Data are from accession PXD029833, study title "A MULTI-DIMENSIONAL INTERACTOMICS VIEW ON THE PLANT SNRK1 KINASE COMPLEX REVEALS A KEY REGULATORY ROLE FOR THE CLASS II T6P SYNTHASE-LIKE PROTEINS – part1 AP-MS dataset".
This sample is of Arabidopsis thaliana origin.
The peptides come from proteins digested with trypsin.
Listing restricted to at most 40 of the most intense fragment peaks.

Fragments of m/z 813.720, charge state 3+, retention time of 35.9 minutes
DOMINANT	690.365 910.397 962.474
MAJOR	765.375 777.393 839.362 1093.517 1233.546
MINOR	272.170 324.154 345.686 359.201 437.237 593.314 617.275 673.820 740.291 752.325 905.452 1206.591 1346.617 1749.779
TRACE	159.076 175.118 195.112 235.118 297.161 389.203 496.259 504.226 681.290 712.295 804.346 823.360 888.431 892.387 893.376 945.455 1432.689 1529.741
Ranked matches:
1. SAASDGNHVAPPELMGQSPPHSPR: very strong
Modified residues: none
Formula: C102H159N33O35S
Calculated monoisotopic mass: 2438.1397 Da
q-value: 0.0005
Precursor neutral mass: 2438.138 Da
Stretches of unproven order: S1-A2, A3-H8, P12-E13
Peak annotations:
b(2)	159.08
y(1)	175.12
PP internal	195.11
PH internal	235.12
y(2)	272.17
y(5)^2+	297.16
PPE internal	324.15
y(6)^2+	345.69
y(3)	359.20
y(7)^2+	389.20
PPEL internal	437.24
y(4)	496.26
b(11)^2+	504.23
y(5)	593.31
b(13)^2+	617.28
b(14)^2+	673.82
y(6)	690.37
a(8)	712.30
b(8)	740.29
y(14)^2+	765.38
y(7)	777.39
b(17)-NH3^2+	823.36
b(9)	839.36
y(8)-NH3	888.43
b(10)-H2O	892.39
b(10)-NH3	893.38
y(8)	905.45
b(10)	910.40
y(9)-NH3	945.46
y(9)	962.47
y(10)	1093.52
y(11)	1206.59
b(13)	1233.55
b(14)	1346.62
y(13)	1432.69
y(14)	1529.74
b(18)	1749.78